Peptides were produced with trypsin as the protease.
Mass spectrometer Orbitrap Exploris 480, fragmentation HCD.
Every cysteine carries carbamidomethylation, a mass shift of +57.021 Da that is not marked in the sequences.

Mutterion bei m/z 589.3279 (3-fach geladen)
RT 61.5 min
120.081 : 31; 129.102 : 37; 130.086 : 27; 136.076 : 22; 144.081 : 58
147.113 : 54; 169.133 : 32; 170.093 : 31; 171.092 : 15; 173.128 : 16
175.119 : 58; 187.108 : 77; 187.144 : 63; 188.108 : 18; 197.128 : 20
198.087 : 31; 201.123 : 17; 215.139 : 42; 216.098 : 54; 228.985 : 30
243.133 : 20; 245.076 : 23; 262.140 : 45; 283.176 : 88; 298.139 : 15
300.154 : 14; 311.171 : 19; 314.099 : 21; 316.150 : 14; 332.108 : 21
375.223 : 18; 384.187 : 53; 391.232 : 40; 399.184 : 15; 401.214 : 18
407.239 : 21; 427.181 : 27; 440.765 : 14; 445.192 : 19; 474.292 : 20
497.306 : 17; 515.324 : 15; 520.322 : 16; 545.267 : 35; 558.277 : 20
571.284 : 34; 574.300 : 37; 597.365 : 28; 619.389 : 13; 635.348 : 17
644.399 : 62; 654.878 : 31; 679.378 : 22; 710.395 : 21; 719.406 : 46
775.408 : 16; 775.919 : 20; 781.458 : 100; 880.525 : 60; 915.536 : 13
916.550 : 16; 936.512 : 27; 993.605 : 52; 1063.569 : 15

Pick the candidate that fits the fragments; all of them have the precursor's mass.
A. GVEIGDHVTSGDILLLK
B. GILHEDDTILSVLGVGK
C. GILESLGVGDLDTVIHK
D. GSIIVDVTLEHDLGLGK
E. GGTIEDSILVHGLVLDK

E = GGTIEDSILVHGLVLDK. The b and y ion matches total 2 for A, 1 for B, 2 for C, 1 for D and 15 for E.

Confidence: very strong, 99%
Ions assigned:
781.458	y7
644.399	y6
880.525	y8
147.113	y1
216.098	b3
993.605	y9
719.406	y13²⁺
262.140	y2
391.232	y7²⁺
129.102	y1-H2O
198.087	b3-H2O
654.878	y12²⁺
597.365	y11²⁺
130.086	y1-NH3
314.099	internal-EDS-H2O
407.239	internal-LVHG
332.108	internal-EDS
710.395	y13-H2O²⁺
474.292	y4
311.171	b4-H2O
445.192	internal-IEDS
375.223	y3
497.306	y9²⁺
298.139	internal-DSI-H2O
440.765	y8²⁺
316.150	internal-DSI